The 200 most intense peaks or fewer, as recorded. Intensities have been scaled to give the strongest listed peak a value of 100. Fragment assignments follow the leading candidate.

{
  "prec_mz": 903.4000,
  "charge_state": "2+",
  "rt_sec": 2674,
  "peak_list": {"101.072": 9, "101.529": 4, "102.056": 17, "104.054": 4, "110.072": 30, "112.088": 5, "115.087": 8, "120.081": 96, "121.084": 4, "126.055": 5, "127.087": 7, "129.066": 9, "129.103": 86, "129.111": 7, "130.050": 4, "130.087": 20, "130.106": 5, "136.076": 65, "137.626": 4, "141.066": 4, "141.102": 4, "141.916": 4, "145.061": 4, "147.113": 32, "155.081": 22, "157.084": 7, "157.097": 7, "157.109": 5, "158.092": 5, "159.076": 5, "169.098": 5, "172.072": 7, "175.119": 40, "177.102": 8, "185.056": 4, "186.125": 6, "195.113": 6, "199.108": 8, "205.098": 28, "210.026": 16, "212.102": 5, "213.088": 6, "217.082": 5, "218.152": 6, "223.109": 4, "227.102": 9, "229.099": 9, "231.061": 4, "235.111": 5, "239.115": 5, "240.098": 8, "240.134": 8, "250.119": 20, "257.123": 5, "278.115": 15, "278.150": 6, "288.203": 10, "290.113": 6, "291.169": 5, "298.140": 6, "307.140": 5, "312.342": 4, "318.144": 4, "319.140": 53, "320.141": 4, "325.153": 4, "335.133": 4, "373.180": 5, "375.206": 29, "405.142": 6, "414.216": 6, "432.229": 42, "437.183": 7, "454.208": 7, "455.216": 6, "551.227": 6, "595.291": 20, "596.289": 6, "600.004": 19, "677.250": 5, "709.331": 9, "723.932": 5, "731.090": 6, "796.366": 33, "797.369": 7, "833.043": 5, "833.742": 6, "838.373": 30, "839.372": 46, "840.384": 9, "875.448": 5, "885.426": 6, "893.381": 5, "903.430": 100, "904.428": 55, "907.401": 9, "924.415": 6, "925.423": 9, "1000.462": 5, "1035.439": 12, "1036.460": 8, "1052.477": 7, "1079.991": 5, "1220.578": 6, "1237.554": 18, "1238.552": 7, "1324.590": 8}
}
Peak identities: 147.113 (y1 +K), 278.150 (y2 +M), 375.206 (y3 +P), 432.229 (y4 +G), 595.291 (y5 +Y), 709.331 (y6 +N), 796.366 (y7 +S), 924.415 (y8 +Q), 1052.477 (y9 +Q), 1237.554 (y11 +GQ), 1324.590 (y12 +S), 205.098 (b2 +FG), 319.140 (b3 +N), 129.103 (y1-H2O), 130.087 (y1-NH3), 414.216 (y4-H2O), 907.401 (y8-NH3), 454.208 (y8-NH3^2), 1035.439 (y9-NH3), 551.227 (b5-H2O), 177.102 (a2), 127.087 (int. GP-CO), 145.061 (int. SG), 155.081 (int. GP), 172.072 (int. GN), 229.099 (int. PM), 250.119 (int. NY-CO), 257.123 (int. QQ), 278.115 (int. NY), 318.144 (int. YGP), 335.133 (int. GNY), 101.072 (imm(Q)), 104.054 (imm(M)), 120.081 (imm(F)), 136.076 (imm(Y)), 121.084 (imm(F)+i), 320.141 (b3+i), 596.289 (y5+i), 797.369 (y7+i), 1238.552 (y11+i)
Peptide: FGNYSGQQQSNYGPMK (confident)
Chemical formula: C78H112N22O26S
Theoretical neutral mass: 1804.7839 Da
Matched intensity: 52%
Cleavages seen: 13 of 15
Source protein: Heterogeneous nuclear ribonucleoprotein A3 (HNRNPA3, P51991)
Neutral mass: 1804.785 Da

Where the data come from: Source species: Homo sapiens. Sample details: material: peripheral blood mononuclear cells; treatment: inflammatory stimulation plus dexamethasone; extract: nuclear proteins; method: Q Exactive LC-MS/MS. Fragmentation type: HCD.